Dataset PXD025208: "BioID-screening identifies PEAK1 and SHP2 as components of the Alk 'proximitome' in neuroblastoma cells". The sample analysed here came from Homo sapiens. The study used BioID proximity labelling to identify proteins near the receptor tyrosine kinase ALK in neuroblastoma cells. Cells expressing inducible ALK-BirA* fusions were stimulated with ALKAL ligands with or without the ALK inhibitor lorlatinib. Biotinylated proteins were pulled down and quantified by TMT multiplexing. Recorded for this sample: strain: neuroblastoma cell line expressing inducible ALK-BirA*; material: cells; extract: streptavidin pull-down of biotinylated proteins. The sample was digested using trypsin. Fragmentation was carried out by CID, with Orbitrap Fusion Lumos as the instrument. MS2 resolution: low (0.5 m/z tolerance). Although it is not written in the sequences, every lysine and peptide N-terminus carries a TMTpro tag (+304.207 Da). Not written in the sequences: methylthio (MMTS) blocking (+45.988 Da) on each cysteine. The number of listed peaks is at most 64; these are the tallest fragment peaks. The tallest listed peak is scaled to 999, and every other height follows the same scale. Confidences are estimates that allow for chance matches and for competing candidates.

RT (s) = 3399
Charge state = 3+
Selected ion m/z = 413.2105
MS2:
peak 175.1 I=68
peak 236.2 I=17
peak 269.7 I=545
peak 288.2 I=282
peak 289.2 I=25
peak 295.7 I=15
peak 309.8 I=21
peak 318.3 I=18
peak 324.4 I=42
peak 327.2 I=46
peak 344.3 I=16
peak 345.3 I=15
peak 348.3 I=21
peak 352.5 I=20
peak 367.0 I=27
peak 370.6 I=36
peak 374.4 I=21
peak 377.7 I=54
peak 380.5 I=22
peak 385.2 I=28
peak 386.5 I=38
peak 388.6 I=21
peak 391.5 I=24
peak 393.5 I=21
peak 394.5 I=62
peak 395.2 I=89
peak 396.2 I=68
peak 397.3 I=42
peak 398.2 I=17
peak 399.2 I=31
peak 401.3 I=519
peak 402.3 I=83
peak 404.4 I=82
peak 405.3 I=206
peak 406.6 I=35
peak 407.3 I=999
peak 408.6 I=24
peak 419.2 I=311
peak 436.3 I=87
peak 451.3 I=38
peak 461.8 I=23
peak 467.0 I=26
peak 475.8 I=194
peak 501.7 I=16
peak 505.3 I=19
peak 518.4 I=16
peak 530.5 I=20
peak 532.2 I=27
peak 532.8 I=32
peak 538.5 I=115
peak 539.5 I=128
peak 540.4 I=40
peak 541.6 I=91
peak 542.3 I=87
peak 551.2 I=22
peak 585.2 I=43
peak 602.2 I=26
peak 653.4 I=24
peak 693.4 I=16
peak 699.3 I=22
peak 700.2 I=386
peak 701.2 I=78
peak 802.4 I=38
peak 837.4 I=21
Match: MCDHLIR [99%]
Modifications: only the fixed ones
Chemical formula: C45[13C]7H89N13[15N]2O13S3
Calculated monoisotopic mass: 1236.6102 Da
Bond coverage: 6 of 6
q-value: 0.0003
Species: Homo sapiens
Observed mass: 1236.610 Da
Order taken from the database: none
Peak assignments: p-H2O(3+) = 407.3 | y4(2+) = 269.7 | y3 = 401.3 | b3 = 700.2 | b4(2+) = 419.2 | y2 = 288.2 | b5(2+) = 475.8 | y4 = 538.5 | b1 = 436.3 | y3 M+1 = 402.3 | b3 M+1 = 701.2 | y1 = 175.1 | y5(2+) = 327.2 | b2 = 585.2 | y6 = 802.4 | b6(2+) = 532.2 | y5 = 653.4 | b4 = 837.4